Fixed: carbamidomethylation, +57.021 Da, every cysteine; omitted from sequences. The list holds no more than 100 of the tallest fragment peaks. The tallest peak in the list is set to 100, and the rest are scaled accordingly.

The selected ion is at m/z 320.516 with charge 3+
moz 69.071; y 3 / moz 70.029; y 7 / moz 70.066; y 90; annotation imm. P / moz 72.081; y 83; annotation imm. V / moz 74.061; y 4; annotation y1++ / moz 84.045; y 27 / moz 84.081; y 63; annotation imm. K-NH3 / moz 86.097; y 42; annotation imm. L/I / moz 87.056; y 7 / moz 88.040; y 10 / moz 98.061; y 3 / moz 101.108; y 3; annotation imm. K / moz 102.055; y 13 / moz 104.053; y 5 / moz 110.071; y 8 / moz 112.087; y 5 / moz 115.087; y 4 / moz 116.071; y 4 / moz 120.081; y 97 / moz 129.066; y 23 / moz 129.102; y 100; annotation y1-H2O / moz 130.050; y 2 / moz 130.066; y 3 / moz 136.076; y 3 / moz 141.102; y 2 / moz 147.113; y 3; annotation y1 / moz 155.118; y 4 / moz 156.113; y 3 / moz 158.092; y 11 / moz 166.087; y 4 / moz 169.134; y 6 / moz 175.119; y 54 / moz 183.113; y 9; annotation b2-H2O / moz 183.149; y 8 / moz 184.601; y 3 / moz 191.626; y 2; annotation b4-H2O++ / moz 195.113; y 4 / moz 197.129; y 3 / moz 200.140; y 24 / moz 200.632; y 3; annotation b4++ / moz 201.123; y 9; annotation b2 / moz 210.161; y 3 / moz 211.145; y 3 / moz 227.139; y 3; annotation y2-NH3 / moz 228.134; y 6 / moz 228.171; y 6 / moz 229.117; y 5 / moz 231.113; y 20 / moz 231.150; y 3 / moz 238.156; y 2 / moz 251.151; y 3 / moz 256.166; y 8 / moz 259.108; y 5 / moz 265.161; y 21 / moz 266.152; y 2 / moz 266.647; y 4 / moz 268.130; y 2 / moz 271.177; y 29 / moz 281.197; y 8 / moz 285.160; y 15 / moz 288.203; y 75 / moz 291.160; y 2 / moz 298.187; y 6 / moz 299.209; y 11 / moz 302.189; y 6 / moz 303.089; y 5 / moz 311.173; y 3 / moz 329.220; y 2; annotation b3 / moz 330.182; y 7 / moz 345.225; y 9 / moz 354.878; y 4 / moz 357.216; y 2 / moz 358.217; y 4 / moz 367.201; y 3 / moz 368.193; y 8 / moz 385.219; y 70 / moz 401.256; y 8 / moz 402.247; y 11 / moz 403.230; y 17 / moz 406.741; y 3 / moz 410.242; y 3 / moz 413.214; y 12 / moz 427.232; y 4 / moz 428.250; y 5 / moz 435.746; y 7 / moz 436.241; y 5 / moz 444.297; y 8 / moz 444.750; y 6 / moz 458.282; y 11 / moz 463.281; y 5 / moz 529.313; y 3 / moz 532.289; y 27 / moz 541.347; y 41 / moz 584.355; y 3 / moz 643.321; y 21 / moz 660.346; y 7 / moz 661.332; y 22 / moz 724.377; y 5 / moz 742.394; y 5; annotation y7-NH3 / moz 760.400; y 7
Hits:
- SLKACGVPK (prob. 40%)
- IDGGITGGLR isolated at M+1 (prob. 15%)

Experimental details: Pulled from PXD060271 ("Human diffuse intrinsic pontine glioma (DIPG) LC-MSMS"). organism=Homo sapiens. The sample: material: cells; extract: anti-Flag immunoprecipitation. Proteins were subjected to digestion with trypsin. Measured on Q Exactive HF (HCD).